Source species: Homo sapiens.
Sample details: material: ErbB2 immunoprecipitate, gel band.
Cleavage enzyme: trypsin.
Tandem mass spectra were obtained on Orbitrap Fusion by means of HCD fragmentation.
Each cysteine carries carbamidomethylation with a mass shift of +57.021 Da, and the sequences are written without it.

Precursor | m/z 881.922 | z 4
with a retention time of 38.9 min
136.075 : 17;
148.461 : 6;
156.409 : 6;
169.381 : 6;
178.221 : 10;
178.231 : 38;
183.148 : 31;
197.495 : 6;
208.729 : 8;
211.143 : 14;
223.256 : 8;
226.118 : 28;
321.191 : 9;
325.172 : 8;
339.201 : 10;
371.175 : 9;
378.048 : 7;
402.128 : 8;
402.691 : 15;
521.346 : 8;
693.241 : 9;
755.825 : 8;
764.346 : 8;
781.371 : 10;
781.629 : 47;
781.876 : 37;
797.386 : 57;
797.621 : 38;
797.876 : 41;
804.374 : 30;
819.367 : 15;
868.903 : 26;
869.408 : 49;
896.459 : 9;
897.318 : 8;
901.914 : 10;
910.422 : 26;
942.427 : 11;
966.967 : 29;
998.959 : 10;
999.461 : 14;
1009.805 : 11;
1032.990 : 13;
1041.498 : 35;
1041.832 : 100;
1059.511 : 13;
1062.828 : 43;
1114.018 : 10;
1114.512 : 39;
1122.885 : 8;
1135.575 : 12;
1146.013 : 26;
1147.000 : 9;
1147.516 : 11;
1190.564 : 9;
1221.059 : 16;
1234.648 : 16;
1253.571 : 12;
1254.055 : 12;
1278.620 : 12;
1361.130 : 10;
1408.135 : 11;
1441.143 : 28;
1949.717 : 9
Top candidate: LPQPPICTIDVYMIM(ox)VKCWMIDSECRPR
Reliability: fairly high, 90%
Also possible: none in contention
Modified residues: oxidation on M15 | Chemical formula: C153H246N40O43S6 | Calculated monoisotopic mass: 3523.6617 Da | Explained intensity: 36% | Bonds covered: 9 of 27 | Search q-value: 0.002 | Protein: Receptor tyrosine-protein kinase erbB-2 (ERBB2, P04626) | Residues: 941-968 | Precursor neutral mass: 3523.659 Da | Order not fixed by the main ion series: L1-P2, P4-D10, Y12-M13, K17-D22, S23-R28
Ions assigned:
  136.075 Imm-Y
  183.148 a2
  211.143 b2
  321.191 b3-H2O
  339.201 b3
  371.175 int(PIC)
  402.691 y6(2+)
  764.346 y17(3+)
  804.374 y6
  819.367 y12(2+)
  868.903 y13(2+)
  869.408 y13(2+) M+1
  910.422 y14-CH4SO(2+)
  942.427 y14(2+)
  966.967 y15-CH4SO(2+)
  998.959 y15(2+)
  999.461 y15(2+) M+1
  1062.828 y25(3+)
  1114.018 y17-CH4SO(2+)
  1135.575 b10
  1146.013 y17(2+)
  1234.648 b11